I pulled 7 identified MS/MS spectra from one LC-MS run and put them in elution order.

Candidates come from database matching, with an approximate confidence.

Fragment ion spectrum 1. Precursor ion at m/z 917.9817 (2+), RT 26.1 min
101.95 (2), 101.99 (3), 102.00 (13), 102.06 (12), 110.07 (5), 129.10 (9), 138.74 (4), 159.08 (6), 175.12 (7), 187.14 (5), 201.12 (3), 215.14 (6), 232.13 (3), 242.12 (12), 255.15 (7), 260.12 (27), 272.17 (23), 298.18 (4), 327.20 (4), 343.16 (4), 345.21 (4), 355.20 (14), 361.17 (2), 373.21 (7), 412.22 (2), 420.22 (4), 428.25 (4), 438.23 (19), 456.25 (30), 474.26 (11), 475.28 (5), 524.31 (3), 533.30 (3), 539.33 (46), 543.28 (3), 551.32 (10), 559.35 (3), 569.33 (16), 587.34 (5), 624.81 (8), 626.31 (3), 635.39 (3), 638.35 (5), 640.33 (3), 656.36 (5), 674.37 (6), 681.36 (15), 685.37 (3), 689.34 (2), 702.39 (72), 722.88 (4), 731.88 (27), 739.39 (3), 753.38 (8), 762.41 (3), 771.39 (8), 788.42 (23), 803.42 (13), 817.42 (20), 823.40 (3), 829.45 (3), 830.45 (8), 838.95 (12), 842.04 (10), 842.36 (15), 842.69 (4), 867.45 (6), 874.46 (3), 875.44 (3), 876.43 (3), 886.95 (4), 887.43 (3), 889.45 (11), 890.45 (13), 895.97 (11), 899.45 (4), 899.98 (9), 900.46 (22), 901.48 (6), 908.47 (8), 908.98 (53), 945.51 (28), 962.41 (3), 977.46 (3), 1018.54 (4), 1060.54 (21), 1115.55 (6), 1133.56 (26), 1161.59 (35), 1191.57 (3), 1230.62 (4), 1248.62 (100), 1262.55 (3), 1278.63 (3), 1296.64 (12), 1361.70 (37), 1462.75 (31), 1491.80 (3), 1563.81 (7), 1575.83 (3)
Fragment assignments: 175.12 = y1, 272.17 = y2, 539.33 = y5, 702.39 = y6, 817.42 = y7, 945.51 = y8, 1060.54 = y9, 1161.59 = y10, 1248.62 = y11, 624.81 = y11(2+), 1361.70 = y12, 681.36 = y12(2+), 1462.75 = y13, 731.88 = y13(2+), 1575.83 = y14, 788.42 = y14(2+), 838.95 = y15(2+), 867.45 = y16(2+), 159.08 = b2, 260.12 = b3, 373.21 = b4, 474.26 = b5, 587.34 = b6, 674.37 = b7, 890.45 = b9, 1018.54 = b10, 1133.56 = b11, 1296.64 = b12, 255.15 = y2-17, 685.37 = y6-17, 1230.62 = y11-18, 722.88 = y13-18(2+), 242.12 = b3-18, 355.20 = b4-18, 456.25 = b5-18, 569.33 = b6-18, 656.36 = b7-18, 1115.55 = b11-18, 1278.63 = b12-18, 232.13 = a3, 345.21 = a4, 908.98 = p-18(2+), 187.14 = int TL-28, 201.12 = int LS, 215.14 = int TL
Top candidate: TGTLTLSTDKDYPGIPR (confidence 99%)
Modified residues: none
Precursor mass error: +0.9 ppm
Observed mass: 1833.949 Da

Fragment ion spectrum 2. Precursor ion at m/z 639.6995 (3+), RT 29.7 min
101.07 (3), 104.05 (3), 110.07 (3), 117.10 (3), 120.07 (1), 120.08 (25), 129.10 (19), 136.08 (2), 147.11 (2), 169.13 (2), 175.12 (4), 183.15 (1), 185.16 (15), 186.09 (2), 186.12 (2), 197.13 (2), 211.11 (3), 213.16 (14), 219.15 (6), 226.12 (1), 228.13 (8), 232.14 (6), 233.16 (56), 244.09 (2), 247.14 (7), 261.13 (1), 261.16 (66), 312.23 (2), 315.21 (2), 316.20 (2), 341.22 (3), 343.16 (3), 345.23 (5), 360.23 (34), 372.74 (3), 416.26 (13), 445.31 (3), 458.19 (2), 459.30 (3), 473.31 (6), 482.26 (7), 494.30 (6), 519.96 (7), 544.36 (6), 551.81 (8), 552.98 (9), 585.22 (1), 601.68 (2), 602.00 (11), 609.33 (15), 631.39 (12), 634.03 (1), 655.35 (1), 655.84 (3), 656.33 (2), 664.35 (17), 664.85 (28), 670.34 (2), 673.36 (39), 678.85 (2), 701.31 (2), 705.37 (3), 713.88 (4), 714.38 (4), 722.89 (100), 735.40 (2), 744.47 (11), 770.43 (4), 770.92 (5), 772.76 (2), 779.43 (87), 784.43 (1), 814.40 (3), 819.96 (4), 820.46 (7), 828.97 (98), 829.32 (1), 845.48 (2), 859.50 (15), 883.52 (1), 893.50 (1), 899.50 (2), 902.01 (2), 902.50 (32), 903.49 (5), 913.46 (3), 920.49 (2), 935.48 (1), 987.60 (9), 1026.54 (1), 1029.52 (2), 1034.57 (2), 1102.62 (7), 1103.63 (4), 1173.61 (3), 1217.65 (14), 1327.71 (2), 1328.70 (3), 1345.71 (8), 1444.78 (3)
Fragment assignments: 175.12 = y1, 232.14 = y2, 345.23 = y3, 416.26 = y4, 544.36 = y5, 631.39 = y6, 316.20 = y6(2+), 744.47 = y7, 372.74 = y7(2+), 859.50 = y8, 987.60 = y9, 494.30 = y9(2+), 1102.62 = y10, 551.81 = y10(2+), 1217.65 = y11, 609.33 = y11(2+), 1345.71 = y12, 673.36 = y12(2+), 1444.78 = y13, 722.89 = y13(2+), 779.43 = y14(2+), 519.96 = y14(3+), 828.97 = y15(2+), 552.98 = y15(3+), 902.50 = y16(2+), 602.00 = y16(3+), 261.16 = b2, 360.23 = b3, 473.31 = b4, 1173.61 = b10, 664.35 = y12-18(2+), 664.85 = y12-17(2+), 713.88 = y13-18(2+), 714.38 = y13-17(2+), 770.43 = y14-18(2+), 770.92 = y14-17(2+), 819.96 = y15-18(2+), 820.46 = y15-17(2+), 893.50 = y16-18(2+), 913.46 = b8-17, 233.16 = a2, 445.31 = a4, 185.16 = int VI-28, 213.16 = int VI, 219.15 = int FV-28, 228.13 = int VQ, 244.09 = int QD, 247.14 = int FV, 312.23 = int VIV, 341.22 = int IVQ, 343.16 = int VQD, 458.19 = int VQDD, 459.30 = int FVIV, 101.07 = imm Q, 120.08 = imm F
Top candidate: IFVIVQDDKDLSKAIGR (confidence 99%)
Modified residues: none
Precursor mass error: +1.9 ppm
Observed mass: 1916.077 Da

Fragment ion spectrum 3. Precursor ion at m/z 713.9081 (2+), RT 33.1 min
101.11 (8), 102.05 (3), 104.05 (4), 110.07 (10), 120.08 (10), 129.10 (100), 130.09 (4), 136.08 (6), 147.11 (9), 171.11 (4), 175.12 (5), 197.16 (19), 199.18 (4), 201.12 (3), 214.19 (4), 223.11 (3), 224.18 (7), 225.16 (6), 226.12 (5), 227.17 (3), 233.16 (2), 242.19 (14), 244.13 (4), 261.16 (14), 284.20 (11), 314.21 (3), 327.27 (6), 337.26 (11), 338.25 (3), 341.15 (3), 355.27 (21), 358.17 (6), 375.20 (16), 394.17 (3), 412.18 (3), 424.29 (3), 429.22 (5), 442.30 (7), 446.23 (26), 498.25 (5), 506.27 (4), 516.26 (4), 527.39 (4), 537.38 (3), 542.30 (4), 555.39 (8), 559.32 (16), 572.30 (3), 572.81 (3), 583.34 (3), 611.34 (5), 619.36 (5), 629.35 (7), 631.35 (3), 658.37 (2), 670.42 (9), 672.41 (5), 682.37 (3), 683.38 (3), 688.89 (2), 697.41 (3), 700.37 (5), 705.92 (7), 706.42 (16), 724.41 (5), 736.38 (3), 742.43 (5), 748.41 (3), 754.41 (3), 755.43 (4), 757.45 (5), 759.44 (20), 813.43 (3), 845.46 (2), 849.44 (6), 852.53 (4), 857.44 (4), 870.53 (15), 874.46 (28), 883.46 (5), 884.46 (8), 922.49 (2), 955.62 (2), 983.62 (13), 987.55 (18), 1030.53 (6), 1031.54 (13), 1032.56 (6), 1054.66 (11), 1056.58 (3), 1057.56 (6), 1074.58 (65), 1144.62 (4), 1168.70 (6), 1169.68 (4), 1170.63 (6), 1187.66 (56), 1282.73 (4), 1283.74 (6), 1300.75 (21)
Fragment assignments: 147.11 = y1, 261.16 = y2, 683.38 = y6, 754.41 = y7, 883.46 = y8, 1030.53 = y9, 171.11 = b2, 284.20 = b3, 845.46 = b8, 129.10 = y1-18, 130.09 = y1-17, 244.13 = y2-17, 101.11 = imm K, 102.05 = imm E, 110.07 = imm H, 120.08 = imm F
Top candidate: LGLLFEATHLANK (confidence 90%)
Modified residues: none
Precursor mass error: +2.6 ppm
Observed mass: 1425.802 Da

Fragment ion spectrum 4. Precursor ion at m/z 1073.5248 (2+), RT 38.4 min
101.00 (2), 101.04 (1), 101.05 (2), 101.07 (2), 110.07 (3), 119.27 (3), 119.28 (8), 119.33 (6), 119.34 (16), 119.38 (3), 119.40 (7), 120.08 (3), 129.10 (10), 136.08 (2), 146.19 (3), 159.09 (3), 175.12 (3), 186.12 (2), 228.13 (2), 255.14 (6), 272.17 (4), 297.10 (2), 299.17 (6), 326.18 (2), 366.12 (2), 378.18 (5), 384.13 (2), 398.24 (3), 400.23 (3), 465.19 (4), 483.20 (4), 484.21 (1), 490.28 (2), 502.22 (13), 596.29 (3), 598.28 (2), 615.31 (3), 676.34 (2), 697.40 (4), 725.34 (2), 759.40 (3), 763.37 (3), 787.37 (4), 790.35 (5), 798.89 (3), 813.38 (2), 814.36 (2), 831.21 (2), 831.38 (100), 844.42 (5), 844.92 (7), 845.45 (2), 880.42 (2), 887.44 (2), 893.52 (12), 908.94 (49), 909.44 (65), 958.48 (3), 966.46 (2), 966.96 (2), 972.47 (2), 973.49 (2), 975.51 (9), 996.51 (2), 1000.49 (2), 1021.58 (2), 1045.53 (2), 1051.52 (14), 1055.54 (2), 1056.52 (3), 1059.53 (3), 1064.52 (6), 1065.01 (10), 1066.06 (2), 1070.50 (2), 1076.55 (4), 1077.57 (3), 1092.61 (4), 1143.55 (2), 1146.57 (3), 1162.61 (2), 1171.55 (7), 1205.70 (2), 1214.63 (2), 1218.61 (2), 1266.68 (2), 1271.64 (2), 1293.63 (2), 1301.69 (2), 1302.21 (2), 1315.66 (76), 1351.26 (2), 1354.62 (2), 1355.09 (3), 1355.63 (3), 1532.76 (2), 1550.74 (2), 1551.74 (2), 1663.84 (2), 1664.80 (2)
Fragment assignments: 175.12 = y1, 272.17 = y2, 490.28 = y4, 975.51 = y8, 1218.61 = y10, 1315.66 = y11, 844.42 = y14(2+), 908.94 = y15(2+), 966.46 = y16(2+), 615.31 = b5, 831.38 = b7, 1171.55 = b10, 255.14 = y2-17, 326.18 = y3-17, 759.40 = y6-18, 958.48 = y8-17, 598.28 = b5-17, 813.38 = b7-18, 814.36 = b7-17, 1143.55 = a10, 1064.52 = p-18(2+), 1065.01 = p-17(2+), 502.22 = int DERT, 120.08 = imm F, 159.09 = imm W, 844.92 = y14(2+)+i, 909.44 = y15(2+)+i, 966.96 = y16(2+)+i
Top candidate: TLDERTDPGWPTTWFAPR (confidence 99%)
Modified residues: none
Precursor mass error: +3.3 ppm
Observed mass: 2145.035 Da

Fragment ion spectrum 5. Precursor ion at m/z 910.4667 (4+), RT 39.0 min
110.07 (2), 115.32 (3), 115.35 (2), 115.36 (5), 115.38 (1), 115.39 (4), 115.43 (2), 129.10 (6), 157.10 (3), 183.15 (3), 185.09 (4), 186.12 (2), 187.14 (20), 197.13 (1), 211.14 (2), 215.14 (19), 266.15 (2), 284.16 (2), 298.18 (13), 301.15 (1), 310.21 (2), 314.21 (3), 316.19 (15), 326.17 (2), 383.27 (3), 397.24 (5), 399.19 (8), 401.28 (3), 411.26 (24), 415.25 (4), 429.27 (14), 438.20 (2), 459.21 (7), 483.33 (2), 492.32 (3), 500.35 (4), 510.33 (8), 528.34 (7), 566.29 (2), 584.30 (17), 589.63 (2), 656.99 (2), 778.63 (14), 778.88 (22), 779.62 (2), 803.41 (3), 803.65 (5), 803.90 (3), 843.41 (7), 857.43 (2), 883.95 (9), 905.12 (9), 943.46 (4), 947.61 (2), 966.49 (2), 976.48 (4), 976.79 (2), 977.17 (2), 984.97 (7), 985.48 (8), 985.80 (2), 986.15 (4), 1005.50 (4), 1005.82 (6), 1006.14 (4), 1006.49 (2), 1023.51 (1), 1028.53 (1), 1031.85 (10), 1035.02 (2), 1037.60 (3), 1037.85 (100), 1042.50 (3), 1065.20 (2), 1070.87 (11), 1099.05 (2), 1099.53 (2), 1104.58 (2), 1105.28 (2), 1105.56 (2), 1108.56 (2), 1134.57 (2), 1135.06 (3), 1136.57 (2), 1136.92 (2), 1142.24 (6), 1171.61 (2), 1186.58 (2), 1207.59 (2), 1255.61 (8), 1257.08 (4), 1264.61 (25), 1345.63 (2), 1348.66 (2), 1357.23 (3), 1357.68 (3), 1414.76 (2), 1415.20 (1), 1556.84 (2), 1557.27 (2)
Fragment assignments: 266.15 = y4(2+), 883.95 = y14(2+), 589.63 = y14(3+), 984.97 = y16(2+), 656.99 = y16(3+), 1042.50 = y17(2+), 1099.05 = y18(2+), 1134.57 = y19(2+), 1264.61 = y21(2+), 843.41 = y21(3+), 905.12 = y23(3+), 943.46 = y24(3+), 976.48 = y25(3+), 1005.50 = y26(3+), 1037.85 = y27(3+), 1070.87 = y28(3+), 1108.56 = y29(3+), 1142.24 = y30(3+), 215.14 = b2, 316.19 = b3, 429.27 = b4, 528.34 = b5, 1207.59 = y20-17(2+), 1255.61 = y21-18(2+), 1348.66 = y23-17(2+), 197.13 = b2-18, 298.18 = b3-18, 411.26 = b4-18, 510.33 = b5-18, 187.14 = a2, 401.28 = a4, 500.35 = a5, 157.10 = int PS-28, 185.09 = int PS, 186.12 = int GK, 284.16 = int VPS, 301.15 = int DGK, 310.21 = int LVP, 314.21 = int TLV, 397.24 = int LVPS, 399.19 = int PSVD, 584.30 = int PSVDGK, 1135.06 = y19(2+)+i
Top candidate: TLTLVPSVDGKPYALDSDGNCWRVYPFIERAR (confidence 90%)
Modified residues: none
Precursor mass error: +0.7 ppm
Observed mass: 3637.838 Da

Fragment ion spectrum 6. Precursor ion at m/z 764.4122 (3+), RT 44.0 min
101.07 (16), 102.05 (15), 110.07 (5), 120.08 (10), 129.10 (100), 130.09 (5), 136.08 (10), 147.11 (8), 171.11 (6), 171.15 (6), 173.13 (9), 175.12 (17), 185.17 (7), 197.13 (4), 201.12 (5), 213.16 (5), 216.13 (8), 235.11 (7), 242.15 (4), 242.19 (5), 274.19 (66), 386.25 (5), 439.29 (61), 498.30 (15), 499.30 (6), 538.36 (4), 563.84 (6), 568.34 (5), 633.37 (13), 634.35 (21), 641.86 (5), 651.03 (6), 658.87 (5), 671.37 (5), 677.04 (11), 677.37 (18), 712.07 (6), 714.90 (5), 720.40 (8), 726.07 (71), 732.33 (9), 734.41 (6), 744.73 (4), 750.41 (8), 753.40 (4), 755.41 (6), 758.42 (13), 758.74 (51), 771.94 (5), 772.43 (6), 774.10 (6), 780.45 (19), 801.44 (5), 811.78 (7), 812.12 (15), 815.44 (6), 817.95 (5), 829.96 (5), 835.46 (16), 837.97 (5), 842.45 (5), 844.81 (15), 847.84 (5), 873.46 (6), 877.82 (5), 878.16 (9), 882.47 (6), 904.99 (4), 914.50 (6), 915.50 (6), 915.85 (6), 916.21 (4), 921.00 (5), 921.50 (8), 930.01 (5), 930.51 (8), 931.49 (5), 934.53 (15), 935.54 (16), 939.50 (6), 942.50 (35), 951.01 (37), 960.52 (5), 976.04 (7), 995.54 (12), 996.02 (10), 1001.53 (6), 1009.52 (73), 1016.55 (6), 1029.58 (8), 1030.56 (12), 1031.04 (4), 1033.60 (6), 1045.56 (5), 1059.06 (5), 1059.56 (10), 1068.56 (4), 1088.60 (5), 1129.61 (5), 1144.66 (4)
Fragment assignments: 175.12 = y1, 274.19 = y2, 386.25 = y6(2+), 780.45 = y12(2+), 837.97 = y13(2+), 951.01 = y15(2+), 677.04 = y16(3+), 1088.60 = y17(2+), 726.07 = y17(3+), 732.33 = b6, 1009.52 = b16(2+), 1059.06 = b17(2+), 498.30 = y8-18(2+), 771.94 = y12-17(2+), 942.50 = y15-17(2+), 235.11 = a2, 758.42 = p-18(3+), 758.74 = p-17(3+), 101.07 = imm Q, 102.05 = imm E, 120.08 = imm F, 136.08 = imm Y, 677.37 = y16(3+)+i, 1059.56 = b17(2+)+i
Top candidate: DFKPEDVQRYLERIVEVR (confidence 90%)
Modified residues: none
Precursor mass error: +3.4 ppm
Observed mass: 2290.215 Da

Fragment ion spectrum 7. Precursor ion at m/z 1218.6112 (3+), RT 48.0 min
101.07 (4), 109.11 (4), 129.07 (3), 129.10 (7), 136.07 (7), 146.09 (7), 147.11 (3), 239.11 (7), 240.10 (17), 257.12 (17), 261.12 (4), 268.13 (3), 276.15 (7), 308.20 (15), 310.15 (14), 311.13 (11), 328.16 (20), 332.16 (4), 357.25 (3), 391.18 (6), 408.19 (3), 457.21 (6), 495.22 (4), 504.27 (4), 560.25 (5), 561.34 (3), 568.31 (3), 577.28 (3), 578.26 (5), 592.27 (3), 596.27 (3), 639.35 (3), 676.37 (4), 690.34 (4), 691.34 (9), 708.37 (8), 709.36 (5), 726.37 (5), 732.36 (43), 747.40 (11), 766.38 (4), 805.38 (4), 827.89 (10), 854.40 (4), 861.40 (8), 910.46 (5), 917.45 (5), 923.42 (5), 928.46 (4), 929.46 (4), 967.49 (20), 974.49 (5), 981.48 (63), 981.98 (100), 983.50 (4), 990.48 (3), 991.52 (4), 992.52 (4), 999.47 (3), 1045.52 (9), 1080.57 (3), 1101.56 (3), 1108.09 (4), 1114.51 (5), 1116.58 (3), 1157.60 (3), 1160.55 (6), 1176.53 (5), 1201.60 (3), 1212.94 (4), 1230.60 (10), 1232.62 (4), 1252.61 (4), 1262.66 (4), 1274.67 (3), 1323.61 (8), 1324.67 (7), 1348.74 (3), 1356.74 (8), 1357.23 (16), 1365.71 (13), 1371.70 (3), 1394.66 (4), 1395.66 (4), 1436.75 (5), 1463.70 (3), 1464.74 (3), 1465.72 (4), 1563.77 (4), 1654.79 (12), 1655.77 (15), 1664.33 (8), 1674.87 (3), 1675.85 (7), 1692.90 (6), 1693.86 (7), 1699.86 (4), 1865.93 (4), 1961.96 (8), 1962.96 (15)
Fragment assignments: 147.11 = y1, 276.15 = y2, 391.18 = y3, 504.27 = y4, 732.36 = y6, 861.40 = y7, 974.49 = y8, 1045.52 = y9, 1160.55 = y10, 1323.61 = y11, 1394.66 = y12, 1654.79 = y14, 827.89 = y14(2+), 1961.96 = y17, 981.48 = y17(2+), 1464.74 = y26(2+), 257.12 = b2, 328.16 = b3, 726.37 = b7, 129.10 = y1-18, 239.11 = b2-18, 240.10 = b2-17, 310.15 = b3-18, 311.13 = b3-17, 408.19 = b4-17, 495.22 = b5-17, 596.27 = b6-17, 708.37 = b7-18, 709.36 = b7-17, 766.38 = b8-17, 928.46 = b9-18, 1114.51 = b11-18, 1463.70 = b14-17, 1674.87 = b16-18, 1675.85 = b16-17, 991.52 = b19-18(2+), 1157.60 = b22-17(2+), 101.07 = a1, 1212.94 = p-17(3+), 261.12 = int PY, 308.20 = int LPP, 332.16 = int PYA, 457.21 = int PMLD, 568.31 = int PPLPY, 639.35 = int PPLPYA, 136.07 = imm Y, 929.46 = b9-18+i, 981.98 = y17(2+)+i, 1395.66 = y12+i, 1962.96 = y17+i
Top candidate: QQAPSTIGYADGKYVLPPLPYAYDALEPMLDEK (confidence 99%)
Modified residues: none
Precursor mass error: +2.9 ppm
Observed mass: 3652.812 Da

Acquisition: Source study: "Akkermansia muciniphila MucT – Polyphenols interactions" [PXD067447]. This sample is of Akkermansia muciniphila ATCC BAA-835 origin. Cell pellets lysed by sonication in Tris buffer, proteins reduced, alkylated and trypsin digested; peptides analysed by nanoLC-MS/MS on an nLC1000 with an Orbitrap Exploris 480. The sample: strain: MucT (ATCC BAA-835); material: cells; medium: basal medium; treatment: vehicle control; time: 12 h. Cleaved with trypsin. MS instrument: Orbitrap Exploris 480 | fragmentation: HCD.